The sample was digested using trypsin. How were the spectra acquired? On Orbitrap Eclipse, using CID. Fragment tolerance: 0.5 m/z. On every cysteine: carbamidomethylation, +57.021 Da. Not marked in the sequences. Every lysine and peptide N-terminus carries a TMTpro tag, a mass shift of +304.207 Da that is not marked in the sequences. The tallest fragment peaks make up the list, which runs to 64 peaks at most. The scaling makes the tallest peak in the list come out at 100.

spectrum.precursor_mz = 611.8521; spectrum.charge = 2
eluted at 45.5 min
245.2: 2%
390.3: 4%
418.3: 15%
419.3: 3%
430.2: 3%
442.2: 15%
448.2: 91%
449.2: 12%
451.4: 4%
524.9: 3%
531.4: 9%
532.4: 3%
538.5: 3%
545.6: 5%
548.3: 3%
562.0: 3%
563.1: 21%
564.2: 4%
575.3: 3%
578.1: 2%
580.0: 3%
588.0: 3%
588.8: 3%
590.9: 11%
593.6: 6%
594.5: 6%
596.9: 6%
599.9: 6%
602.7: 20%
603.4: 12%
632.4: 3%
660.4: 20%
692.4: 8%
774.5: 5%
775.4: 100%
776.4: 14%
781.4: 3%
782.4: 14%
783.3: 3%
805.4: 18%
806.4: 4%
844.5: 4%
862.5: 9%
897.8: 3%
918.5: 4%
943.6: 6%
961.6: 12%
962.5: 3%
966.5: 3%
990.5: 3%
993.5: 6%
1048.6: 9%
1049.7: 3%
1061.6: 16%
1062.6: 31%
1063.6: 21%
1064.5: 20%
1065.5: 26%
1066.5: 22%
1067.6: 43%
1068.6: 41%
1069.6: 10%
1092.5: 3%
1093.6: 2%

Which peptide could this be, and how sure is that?
LLEDSVSR (prob. 99%)

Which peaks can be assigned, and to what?
m/z 245.2: y2-NH3+
m/z 390.3: a1+
m/z 418.3: b1+
m/z 419.3: b1+ isotope
m/z 430.2: y4-H2O+
m/z 448.2: y4+
m/z 449.2: y4+ isotope
m/z 531.4: b2+
m/z 532.4: b2+ isotope
m/z 563.1: y5+
m/z 564.2: y5+ isotope
m/z 602.7: p-H2O++
m/z 632.4: a3+
m/z 660.4: b3+
m/z 692.4: y6+
m/z 775.4: b4+
m/z 776.4: b4+ isotope
m/z 805.4: y7+
m/z 806.4: y7+ isotope
m/z 844.5: b5-H2O+
m/z 862.5: b5+
m/z 943.6: b6-H2O+
m/z 961.6: b6+
m/z 962.5: b6+ isotope
m/z 1048.6: b7+
m/z 1049.7: b7+ isotope